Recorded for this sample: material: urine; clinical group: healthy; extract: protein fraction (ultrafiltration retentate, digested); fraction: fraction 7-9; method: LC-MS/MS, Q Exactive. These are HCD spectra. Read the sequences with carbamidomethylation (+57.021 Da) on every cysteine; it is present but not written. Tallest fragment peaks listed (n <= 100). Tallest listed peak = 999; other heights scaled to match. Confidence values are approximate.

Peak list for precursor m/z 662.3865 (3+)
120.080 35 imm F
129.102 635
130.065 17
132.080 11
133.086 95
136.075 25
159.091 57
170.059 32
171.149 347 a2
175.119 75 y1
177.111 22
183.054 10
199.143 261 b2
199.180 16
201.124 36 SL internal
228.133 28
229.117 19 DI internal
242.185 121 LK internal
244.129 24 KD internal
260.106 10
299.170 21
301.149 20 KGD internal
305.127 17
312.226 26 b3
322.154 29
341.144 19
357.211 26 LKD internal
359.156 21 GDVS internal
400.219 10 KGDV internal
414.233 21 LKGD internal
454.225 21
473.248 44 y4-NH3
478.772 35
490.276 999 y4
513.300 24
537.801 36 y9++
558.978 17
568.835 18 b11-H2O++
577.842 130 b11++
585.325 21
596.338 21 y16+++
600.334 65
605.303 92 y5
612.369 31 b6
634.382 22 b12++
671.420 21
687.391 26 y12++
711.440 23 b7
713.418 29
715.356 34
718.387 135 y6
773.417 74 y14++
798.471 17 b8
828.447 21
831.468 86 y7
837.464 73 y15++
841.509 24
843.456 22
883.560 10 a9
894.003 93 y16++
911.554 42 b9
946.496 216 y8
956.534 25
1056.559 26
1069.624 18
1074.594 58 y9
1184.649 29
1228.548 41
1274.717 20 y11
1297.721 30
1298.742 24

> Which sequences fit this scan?
1. VVLKGDVSLKDIIDPAFR (confidence 99%)